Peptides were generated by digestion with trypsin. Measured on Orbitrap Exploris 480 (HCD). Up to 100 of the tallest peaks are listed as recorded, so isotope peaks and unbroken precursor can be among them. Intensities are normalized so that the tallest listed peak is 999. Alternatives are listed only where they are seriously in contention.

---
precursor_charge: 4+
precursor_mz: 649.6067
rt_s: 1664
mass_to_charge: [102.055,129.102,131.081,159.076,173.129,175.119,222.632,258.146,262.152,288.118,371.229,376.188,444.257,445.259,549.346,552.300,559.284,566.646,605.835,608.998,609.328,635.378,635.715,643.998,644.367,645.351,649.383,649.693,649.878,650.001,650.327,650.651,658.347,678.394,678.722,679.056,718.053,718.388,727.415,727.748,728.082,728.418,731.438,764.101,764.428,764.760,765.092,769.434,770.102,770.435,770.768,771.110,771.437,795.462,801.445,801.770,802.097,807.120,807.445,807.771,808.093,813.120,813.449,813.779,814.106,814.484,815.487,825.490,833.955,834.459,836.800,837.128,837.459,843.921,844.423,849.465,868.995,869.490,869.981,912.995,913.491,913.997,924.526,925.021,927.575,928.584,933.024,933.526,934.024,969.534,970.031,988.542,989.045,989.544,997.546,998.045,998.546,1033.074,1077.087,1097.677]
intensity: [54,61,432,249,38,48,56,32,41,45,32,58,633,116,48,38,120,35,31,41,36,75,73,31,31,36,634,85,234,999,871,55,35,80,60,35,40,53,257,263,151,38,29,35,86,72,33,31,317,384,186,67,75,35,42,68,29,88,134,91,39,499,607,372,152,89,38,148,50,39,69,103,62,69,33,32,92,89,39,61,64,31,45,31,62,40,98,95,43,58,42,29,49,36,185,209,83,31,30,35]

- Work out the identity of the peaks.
  444.257: y4, 813.449: y20(3+) M+1, 813.120: y20(3+), 131.081: a2, 770.435: y19(3+) M+1, 813.779: y20(3+) M+2, 770.102: y19(3+), 727.748: y18(3+) M+1, 727.415: y18(3+), 159.076: b2, 770.768: y19(3+) M+2, 814.106: y20(3+) M+3, 728.082: y18(3+) M+2, 559.284: y5, 445.259: y4 M+1, 837.128: y21(3+) M+1, 678.394: y17(3+), 635.378: y16(3+), 635.715: y16(3+) M+1, 836.800: y21(3+), 771.110: y19(3+) M+3, 913.491: b15(2+) M+1, 837.459: y21(3+) M+2, 912.995: b15(2+), 969.534: b16(2+), 222.632: y4(2+), 102.055: Imm-E, 718.388: b18(3+) M+1, 175.119: y1, 288.118: b3, 970.031: b16(2+) M+1, 608.998: b15(3+), 718.053: b18(3+), 728.418: y18(3+) M+3, 645.351: prec-17(4+), 609.328: b15(3+) M+1, 658.347: y6, 913.997: b15(2+) M+2

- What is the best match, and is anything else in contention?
  1. SAEQFEIRTHKRLLDIVDPTAR (prob. 99%)

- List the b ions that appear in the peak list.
  b2, b3, b15, b16 and b18.

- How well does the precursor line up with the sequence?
  Error +1.9 ppm vs. calculated m/z 649.6055.

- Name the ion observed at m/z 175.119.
  mz=175.119; ion=y1; description=the last residue (R), charge 1+

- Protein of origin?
  Small ribosomal subunit protein uS10 (rpsJ, B2UMU1), residues 61 to 82.